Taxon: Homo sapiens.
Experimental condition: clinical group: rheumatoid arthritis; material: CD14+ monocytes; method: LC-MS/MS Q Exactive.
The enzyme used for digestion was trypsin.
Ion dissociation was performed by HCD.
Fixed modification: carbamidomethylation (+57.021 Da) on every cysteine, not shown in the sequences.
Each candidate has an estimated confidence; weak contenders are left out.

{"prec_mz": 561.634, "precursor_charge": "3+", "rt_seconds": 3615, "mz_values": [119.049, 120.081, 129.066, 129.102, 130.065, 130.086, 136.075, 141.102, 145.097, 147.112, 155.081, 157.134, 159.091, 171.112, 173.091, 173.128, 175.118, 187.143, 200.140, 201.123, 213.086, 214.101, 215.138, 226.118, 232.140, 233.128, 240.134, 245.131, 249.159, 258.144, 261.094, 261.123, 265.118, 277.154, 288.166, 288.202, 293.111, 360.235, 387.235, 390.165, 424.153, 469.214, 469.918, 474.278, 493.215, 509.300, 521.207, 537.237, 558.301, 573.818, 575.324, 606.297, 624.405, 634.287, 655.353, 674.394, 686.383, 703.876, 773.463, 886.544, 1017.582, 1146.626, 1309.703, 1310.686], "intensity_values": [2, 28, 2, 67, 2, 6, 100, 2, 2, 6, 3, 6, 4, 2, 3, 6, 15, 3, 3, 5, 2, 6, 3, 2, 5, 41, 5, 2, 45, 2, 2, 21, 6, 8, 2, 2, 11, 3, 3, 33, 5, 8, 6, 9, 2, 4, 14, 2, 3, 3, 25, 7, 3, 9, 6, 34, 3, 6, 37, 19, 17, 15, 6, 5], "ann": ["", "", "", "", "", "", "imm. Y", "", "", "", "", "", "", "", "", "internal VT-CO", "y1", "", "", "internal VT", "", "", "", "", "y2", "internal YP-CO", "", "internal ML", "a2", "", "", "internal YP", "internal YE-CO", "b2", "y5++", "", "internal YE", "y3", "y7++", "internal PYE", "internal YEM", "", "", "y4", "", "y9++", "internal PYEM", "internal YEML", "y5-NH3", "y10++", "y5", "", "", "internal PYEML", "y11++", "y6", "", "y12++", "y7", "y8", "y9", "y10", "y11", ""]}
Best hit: IYPYEMLVVTNKGR [secure, 99%]
Modifications: none
Calculated monoisotopic mass: 1681.8862 Da
Protein's organism: Homo sapiens
Neutral mass: 1681.880 Da